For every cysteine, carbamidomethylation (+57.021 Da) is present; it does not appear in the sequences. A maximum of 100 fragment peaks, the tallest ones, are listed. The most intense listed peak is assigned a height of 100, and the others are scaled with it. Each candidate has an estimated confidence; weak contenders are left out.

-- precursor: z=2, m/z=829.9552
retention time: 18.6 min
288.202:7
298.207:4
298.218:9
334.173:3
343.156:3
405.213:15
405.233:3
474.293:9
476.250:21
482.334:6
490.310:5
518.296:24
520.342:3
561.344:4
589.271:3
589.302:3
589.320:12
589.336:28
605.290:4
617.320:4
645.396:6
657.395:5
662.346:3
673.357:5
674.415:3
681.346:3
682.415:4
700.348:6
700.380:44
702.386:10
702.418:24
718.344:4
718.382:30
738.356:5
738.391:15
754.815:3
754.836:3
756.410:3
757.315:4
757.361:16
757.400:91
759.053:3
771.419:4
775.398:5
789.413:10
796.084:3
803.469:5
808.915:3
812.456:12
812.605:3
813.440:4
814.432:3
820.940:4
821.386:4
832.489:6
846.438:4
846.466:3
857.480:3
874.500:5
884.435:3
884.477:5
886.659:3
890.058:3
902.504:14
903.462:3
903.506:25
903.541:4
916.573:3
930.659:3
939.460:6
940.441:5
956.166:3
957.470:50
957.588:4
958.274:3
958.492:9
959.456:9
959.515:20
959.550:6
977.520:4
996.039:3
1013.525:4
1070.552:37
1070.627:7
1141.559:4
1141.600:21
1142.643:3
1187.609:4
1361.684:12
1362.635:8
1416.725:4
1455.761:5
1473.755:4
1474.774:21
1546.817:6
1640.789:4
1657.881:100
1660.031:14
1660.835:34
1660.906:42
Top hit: no reliable match

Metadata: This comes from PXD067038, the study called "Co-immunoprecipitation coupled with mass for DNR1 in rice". Taxonomy: Oryza sativa. Anti-Flag co-immunoprecipitation from ZH11/pAct::DNR1-Flag rice extract, 3xFlag peptide elution, SDS-PAGE, in-gel trypsin digestion; nanoLC (UltiMate 3000) Q-Exactive HF-X DDA, Mascot search. The sample: strain: Zhonghua 11; genotype: pAct::DNR1-Flag transgenic; treatment: anti-Flag co-immunoprecipitation of DNR1-Flag; extract: anti-Flag immunoprecipitate, gel band. The proteins had been digested by trypsin. Fragmentation was done with CID.